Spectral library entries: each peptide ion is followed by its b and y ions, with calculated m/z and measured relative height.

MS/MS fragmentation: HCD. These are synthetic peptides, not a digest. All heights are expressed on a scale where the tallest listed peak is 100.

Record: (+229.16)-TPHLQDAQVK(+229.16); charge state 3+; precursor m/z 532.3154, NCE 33
283.168=77% b3++; 302.205=2% y3++; 331.218=14% b1+; 339.710=33% b4++; 376.276=71% y1+; 403.740=51% b5++; 428.271=2% b2+; 459.266=5% y6++; 461.253=100% b6++; 475.344=66% y2+;
496.772=51% b7++; 515.808=4% y7++; 560.801=41% b8++; 565.330=70% b3+; 603.403=42% y3+; 610.335=8% b9++; 632.864=3% y9++; 674.440=36% y4+; 678.414=24% b4+; 789.467=42% y5+;
806.472=2% b5+; 917.525=16% y6+; 921.499=2% b6+; 992.536=3% b7+; 1030.609=2% y7+

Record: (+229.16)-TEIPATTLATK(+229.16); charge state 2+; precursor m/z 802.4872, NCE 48
331.218=47% b1+; 376.276=16% y1+; 432.274=54% y6++; 460.260=100% b2+; 477.323=12% y2+; 548.361=9% y3+; 573.345=16% b3+; 661.445=3% y4+; 670.397=2% b4+; 741.434=2% b5+;
762.492=1% y5+

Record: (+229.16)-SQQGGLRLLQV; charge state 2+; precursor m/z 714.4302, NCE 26
246.145=21% y2+; 317.202=27% b1+; 359.229=7% y3+; 445.261=21% b2+; 478.777=29% b7++; 535.319=11% b8++; 573.319=17% b3+; 591.861=38% b9++; 655.891=100% b10++; 687.362=14% b5+;
800.446=11% b6+; 855.541=16% y8+

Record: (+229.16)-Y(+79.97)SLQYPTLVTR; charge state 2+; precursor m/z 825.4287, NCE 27
175.119=47% y1+; 276.167=30% y2+; 375.235=26% y3+; 473.200=35% b1+; 488.319=12% y4+; 560.232=16% b2+; 589.367=4% y5+; 673.316=24% b3+; 686.420=100% y6+; 801.375=75% b4+;
849.483=62% y7+; 964.438=95% b5+; 977.541=21% y8+; 1090.625=8% y9+; 1162.538=6% b7+; 1177.658=26% y10+; 1275.622=11% b8+; 1374.691=21% b9+; 1475.739=11% b10+

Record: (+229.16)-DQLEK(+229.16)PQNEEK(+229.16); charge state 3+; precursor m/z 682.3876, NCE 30
345.197=40% b1+; 376.276=24% y1+; 473.256=14% b2+; 487.261=12% y6++; 505.318=21% y2+; 536.824=100% b5++; 585.350=6% b6++; 586.340=11% b3+; 634.361=10% y3+; 649.379=21% b7++;
665.890=43% y7++; 706.401=17% b8++; 715.382=30% b4+; 730.411=11% y8++; 748.404=18% y4+; 770.922=15% b9++; 786.953=7% y9++; 835.443=7% b10++; 850.983=14% y10++; 876.462=4% y5+;
973.515=31% y6+; 1072.640=6% b5+

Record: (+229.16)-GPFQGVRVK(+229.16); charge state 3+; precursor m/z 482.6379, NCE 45
287.192=100% b1+; 316.226=1% y3++; 365.760=1% y4++; 376.276=69% y1+; 384.244=18% b2+; 394.271=4% y5++; 458.301=7% y6++; 475.344=50% y2+; 486.285=8% b7++; 531.313=61% b3+;
531.835=5% y7++; 580.361=11% y8++; 659.371=32% b4+; 716.393=42% b5+; 815.461=12% b6+

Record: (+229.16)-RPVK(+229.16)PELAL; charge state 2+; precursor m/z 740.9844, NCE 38
132.102=2% y1+; 203.139=4% y2+; 386.271=69% b1+; 470.329=28% b4++; 483.324=2% b2+; 518.855=4% b5++; 542.318=5% y5+; 548.352=2% y8++; 582.393=7% b3+; 583.377=100% b6++;
639.919=41% b7++; 675.437=33% b8++; 899.576=7% y6+; 939.650=3% b4+; 998.645=1% y7+; 1095.698=25% y8+; 1165.746=4% b6+

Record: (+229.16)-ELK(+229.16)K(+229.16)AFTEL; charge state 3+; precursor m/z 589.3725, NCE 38
132.102=25% y1+; 261.145=10% y2+; 359.213=100% b1+; 362.192=5% y3+; 415.281=30% b3++; 472.297=30% b2+; 593.910=15% b4++; 629.429=35% b5++; 647.910=30% y7++; 702.963=40% b6++;
704.452=80% y8++; 753.487=20% b7++; 818.008=20% b8++; 937.556=15% y6+

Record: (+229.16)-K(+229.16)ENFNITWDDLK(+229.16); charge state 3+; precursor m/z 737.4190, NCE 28
358.739=10% b2++; 376.276=27% y1+; 415.760=10% b3++; 489.295=10% b4++; 489.360=47% y2+; 503.774=3% y6++; 546.316=87% b5++; 602.858=100% b6++; 604.387=37% y3+; 653.382=97% b7++;
719.414=50% y4+; 746.422=17% b8++; 803.935=33% b9++; 861.449=33% b10++; 905.493=27% y5+; 917.991=7% b11++; 1006.541=30% y6+; 1091.625=3% b5+; 1119.625=7% y7+; 1204.709=3% b6+